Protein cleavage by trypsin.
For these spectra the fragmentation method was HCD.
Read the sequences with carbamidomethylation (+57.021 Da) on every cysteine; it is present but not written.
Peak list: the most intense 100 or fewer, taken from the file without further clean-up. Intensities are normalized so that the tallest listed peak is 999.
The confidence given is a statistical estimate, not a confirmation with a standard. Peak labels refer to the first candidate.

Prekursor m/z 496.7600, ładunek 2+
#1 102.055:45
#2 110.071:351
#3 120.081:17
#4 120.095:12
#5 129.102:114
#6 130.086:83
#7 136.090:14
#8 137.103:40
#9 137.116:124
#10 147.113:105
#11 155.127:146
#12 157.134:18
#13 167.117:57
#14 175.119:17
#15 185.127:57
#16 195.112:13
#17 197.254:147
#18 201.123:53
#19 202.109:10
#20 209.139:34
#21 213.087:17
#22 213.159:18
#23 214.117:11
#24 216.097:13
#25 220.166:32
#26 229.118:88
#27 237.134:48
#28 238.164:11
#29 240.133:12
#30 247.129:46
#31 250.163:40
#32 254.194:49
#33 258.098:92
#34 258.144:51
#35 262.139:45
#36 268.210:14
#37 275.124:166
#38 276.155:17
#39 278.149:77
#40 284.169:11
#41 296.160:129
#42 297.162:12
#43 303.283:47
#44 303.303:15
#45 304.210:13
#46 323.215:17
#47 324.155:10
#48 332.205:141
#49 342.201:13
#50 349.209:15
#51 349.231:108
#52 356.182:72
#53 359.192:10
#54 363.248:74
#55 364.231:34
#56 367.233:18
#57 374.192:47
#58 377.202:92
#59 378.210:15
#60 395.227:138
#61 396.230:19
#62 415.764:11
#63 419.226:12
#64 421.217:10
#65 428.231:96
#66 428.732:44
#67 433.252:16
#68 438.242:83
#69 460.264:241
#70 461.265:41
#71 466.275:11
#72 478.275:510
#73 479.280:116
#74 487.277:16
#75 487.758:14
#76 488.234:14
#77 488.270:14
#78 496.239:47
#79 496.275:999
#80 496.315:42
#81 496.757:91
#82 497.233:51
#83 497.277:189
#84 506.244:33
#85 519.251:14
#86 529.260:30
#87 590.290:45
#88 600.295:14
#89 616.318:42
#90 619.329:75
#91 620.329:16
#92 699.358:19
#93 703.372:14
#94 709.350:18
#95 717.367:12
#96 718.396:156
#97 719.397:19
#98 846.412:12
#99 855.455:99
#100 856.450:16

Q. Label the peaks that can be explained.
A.
147.11 → y1 +K
276.16 → y2 +E
377.20 → y3 +T
506.24 → y4 +E
619.33 → y5 +L
718.40 → y6 +V
855.46 → y7 +H
428.23 → y7++
275.12 → b2 +HH
374.19 → b3 +V
487.28 → b4 +L
616.32 → b5 +E
717.37 → b6 +T
846.41 → b7 +E
129.10 → y1-H2O
130.09 → y1-NH3
258.14 → y2-H2O
359.19 → y3-H2O
488.23 → y4-H2O
419.23 → y7-H2O++
356.18 → b3-H2O
699.36 → b6-H2O
247.13 → a2
487.76 → p-H2O++
496.76 → p++
342.20 → internal-VLE
102.06 → Imm-E
110.07 → Imm-H
428.73 → y7++ iso1
620.33 → y5 iso1
719.40 → y6 iso1

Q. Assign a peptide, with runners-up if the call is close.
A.
* HHVLETEK, 99%

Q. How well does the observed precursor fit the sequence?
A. The theoretical m/z is 496.7616, which gives an error of -3.3 ppm.

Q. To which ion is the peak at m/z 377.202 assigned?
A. m/z 377.202 is due to y3, that is, the last 3 residues (TEK), charge 1+.